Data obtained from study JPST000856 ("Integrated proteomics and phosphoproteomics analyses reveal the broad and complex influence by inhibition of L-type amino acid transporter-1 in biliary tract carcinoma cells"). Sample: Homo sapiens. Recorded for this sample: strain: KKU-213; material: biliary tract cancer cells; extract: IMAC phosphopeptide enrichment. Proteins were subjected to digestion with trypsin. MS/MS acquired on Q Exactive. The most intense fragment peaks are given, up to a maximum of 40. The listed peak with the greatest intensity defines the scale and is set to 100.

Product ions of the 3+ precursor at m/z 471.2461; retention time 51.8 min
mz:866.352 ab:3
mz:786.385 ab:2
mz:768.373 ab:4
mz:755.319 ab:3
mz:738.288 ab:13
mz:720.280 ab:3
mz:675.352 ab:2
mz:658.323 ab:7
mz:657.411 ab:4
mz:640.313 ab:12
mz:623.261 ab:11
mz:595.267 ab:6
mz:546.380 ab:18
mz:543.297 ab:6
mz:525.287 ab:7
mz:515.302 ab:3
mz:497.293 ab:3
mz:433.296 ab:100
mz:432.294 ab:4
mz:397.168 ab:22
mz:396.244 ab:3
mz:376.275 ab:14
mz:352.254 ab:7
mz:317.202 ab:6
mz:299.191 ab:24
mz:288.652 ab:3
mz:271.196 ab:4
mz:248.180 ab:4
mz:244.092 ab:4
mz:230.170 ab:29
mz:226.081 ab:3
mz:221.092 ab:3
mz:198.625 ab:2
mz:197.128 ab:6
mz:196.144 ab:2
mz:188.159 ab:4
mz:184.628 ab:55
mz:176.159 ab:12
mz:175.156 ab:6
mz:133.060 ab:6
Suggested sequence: [TMT6plex]-S[Phospho]PEDQLGK[TMT6plex]
Reliability: 99%
Monoisotopic mass: 1410.7162 Da
Mass error: +0.2 ppm
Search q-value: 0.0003
Source protein: Protein TASOR (TASOR, Q9UK61)
Location: 927-934
Organism: Homo sapiens
Precursor neutral mass: 1410.716 Da
Residues whose order the peaks leave open: P2-E3
Ion assignments:
mz:866.352 ab:3 = b5
mz:786.385 ab:2 = ?
mz:768.373 ab:4 = b5-H3PO4
mz:755.319 ab:3 = ?
mz:738.288 ab:13 = b4
mz:720.280 ab:3 = b4-H2O
mz:675.352 ab:2 = ?
mz:658.323 ab:7 = ?
mz:657.411 ab:4 = y4-NH3
mz:640.313 ab:12 = b4-H3PO4
mz:623.261 ab:11 = b3
mz:595.267 ab:6 = a3
mz:546.380 ab:18 = y3
mz:543.297 ab:6 = ?
mz:525.287 ab:7 = b3-H3PO4
mz:515.302 ab:3 = ?
mz:497.293 ab:3 = ?
mz:433.296 ab:100 = y2
mz:432.294 ab:4 = ?
mz:397.168 ab:22 = b1
mz:396.244 ab:3 = b2-H3PO4
mz:376.275 ab:14 = y1
mz:352.254 ab:7 = ?
mz:317.202 ab:6 = ?
mz:299.191 ab:24 = ?
mz:288.652 ab:3 = ?
mz:271.196 ab:4 = ?
mz:248.180 ab:4 = ?
mz:244.092 ab:4 = int DQ
mz:230.170 ab:29 = intact tag
mz:226.081 ab:3 = ?
mz:221.092 ab:3 = ?
mz:198.625 ab:2 = ?
mz:197.128 ab:6 = ?
mz:196.144 ab:2 = ?
mz:188.159 ab:4 = ?
mz:184.628 ab:55 = ?
mz:176.159 ab:12 = ?
mz:175.156 ab:6 = ?
mz:133.060 ab:6 = ?